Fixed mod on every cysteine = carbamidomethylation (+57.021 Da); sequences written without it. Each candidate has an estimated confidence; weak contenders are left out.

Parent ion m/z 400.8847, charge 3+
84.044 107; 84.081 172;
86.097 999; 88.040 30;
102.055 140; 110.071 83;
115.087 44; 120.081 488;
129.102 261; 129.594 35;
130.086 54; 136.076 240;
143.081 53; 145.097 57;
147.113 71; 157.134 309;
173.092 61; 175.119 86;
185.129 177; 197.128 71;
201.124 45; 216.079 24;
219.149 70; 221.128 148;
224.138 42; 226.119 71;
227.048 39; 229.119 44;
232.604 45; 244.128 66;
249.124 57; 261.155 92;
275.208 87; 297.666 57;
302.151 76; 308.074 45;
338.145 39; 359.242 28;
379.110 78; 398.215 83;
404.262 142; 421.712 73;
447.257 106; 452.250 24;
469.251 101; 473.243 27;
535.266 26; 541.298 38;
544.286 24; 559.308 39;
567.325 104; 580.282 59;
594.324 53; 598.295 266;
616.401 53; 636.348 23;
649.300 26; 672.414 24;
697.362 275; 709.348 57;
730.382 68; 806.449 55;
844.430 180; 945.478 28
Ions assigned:
147.113 y1+
261.155 y2+
398.215 y3+
469.251 y4+
598.295 y5+
697.362 y6+
844.430 y7+
945.478 y8+
473.243 y8++
544.286 y10++
185.129 b2+
129.102 y1-H2O+
130.086 y1-NH3+
244.128 y2-NH3+
580.282 y5-H2O+
157.134 a2+
115.087 AA-CO internal
143.081 AA internal
145.097 AT-CO internal
173.092 AT internal
201.124 VE-CO internal
221.128 TF-CO internal
229.119 VE internal
249.124 TF internal
338.145 EAH internal
84.044 imm(E-H2O)
84.081 imm(K-NH3)
86.097 imm(L/I)
102.055 imm(E)
110.071 imm(H)
120.081 imm(F)
Candidate: LAATFVEAHNK [0.99]
Elemental formula: C54H85N15O16; Calculated monoisotopic mass: 1199.6299 Da; Mass error: +2.0 ppm; Source protein: Protein FYV10 (SMACR_01955, A0A8S8ZI37); Position in protein: 276-286; Species: Sordaria macrospora; Measured neutral mass: 1199.632 Da
Apparently also in the isolation window: CM[Oxidation]AIDFGDKK, 3+, precursor 400.85. Ions: y2+ 275.208, b2+ 308.074, b3+ 379.110, y4+ 447.257, y5+ 594.324, y6+ 709.348

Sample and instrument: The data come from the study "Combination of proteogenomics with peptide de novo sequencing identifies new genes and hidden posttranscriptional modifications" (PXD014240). In terms of species, the sample is from Sordaria macrospora. Experimental condition: strain: R19027 (wild type); genotype: wild type; genome: PRJNA391581; material: mycelium; time: 7 days; medium: BMM liquid medium; method: trypsin digestion, pH 8. Protein cleavage by trypsin.